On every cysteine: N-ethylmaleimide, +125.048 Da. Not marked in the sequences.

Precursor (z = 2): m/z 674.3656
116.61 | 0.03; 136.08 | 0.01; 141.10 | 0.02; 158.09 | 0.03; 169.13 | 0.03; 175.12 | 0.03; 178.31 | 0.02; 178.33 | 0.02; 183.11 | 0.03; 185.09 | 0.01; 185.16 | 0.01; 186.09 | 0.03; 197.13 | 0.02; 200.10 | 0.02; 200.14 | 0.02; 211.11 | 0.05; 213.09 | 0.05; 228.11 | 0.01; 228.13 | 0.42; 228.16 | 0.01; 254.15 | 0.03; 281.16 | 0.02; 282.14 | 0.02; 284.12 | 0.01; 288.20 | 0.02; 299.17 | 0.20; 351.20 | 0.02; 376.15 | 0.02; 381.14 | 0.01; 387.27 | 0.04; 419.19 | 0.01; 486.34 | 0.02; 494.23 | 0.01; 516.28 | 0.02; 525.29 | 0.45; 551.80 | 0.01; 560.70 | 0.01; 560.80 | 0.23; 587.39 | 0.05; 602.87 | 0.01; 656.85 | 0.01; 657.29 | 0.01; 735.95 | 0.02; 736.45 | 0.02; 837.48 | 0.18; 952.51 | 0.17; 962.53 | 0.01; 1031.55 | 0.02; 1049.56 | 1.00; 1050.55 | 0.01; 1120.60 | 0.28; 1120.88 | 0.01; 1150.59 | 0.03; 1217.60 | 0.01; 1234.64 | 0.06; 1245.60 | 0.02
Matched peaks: immonium Y (136.08); y1-NH3+ (158.09); y1+ (175.12); int PD-CO (185.09); int NA (186.09); a2+ (200.14); b2-NH3+ (211.11); int PD (213.09); b2+ (228.13); b3-H2O+ (281.16); b3-NH3+ (282.14); int APD (284.12); y2+ (288.20); b3+ (299.17); int PDY (376.15); y3+ (387.27); y4+ (486.34); b5-NH3+ (494.23); y9-H2O++ (516.28); y9++ (525.29); y10-H2O++ (551.80); y10++ (560.80); y5+ (587.39); b6-NH3+ (657.29); y7+ (837.48); y8+ (952.51); y9-H2O+ (1031.55); y9+ (1049.56); y10+ (1120.60); y11-NH3+ (1217.60); y11+ (1234.64)
Proposed peptide: INAPDYSTVVLR
Estimated confidence: 0.99
Could also be: none found
Molecular formula: C60H98N16O19 | Mass error: -2.1 ppm | Intensity explained: 89% | Bond coverage: 10 of 11 | Measured neutral mass: 1346.717 Da

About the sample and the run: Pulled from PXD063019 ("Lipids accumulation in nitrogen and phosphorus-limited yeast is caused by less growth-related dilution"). Species listed for the study: Yarrowia lipolytica and Rhodotorula toruloides. The sample: strain: IFO0880; material: cells; method: label-free data-dependent acquisition, Orbitrap Fusion Lumos. The enzyme used for digestion was trypsin. Frag. method: HCD.